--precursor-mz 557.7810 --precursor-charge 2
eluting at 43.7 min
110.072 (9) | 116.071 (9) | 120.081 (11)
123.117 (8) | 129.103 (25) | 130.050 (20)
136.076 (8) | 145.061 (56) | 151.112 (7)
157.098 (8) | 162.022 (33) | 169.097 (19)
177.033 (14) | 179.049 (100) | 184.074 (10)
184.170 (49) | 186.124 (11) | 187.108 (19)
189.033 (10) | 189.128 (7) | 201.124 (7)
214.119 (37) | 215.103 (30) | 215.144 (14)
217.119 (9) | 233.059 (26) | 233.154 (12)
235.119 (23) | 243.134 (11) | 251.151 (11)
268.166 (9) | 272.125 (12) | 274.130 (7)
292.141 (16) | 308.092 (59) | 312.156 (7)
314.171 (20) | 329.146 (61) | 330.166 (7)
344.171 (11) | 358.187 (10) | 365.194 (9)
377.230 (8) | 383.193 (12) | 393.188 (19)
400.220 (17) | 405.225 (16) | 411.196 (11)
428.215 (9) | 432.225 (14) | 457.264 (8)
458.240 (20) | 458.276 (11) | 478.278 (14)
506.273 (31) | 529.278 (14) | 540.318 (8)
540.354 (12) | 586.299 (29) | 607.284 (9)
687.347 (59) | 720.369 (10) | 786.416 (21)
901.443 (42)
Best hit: GGVDVTGPHLY
P(correct): 0.99
Modifications: none
Formula: C50H75N13O16
Explained intensity: 35%
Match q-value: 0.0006
From protein: Proteasome subunit beta type-7 (Psmb7, P70195)
Location: 144-154
Species: Mus musculus
Neutral mass: 1113.547 Da
Order taken from the database: G1-V3, H9-Y11
Fragment ions: 110.072 is Imm-H; 136.076 is Imm-Y; 186.124 is a3; 214.119 is b3; 272.125 is GVD internal; 292.141 is GPH internal; 314.171 is VDV internal; 329.146 is b4; 393.188 is TGPH internal; 400.220 is a5; 405.225 is GPHL internal; 428.215 is b5; 432.225 is y3; 458.240 is b10-18(2+); 529.278 is y4; 586.299 is y5; 687.347 is y6; 786.416 is y7; 901.443 is y8

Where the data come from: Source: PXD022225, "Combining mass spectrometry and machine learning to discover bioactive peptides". Taxonomy: Mus musculus. The workflow contained no protease digestion step. The method of fragmentation was HCD.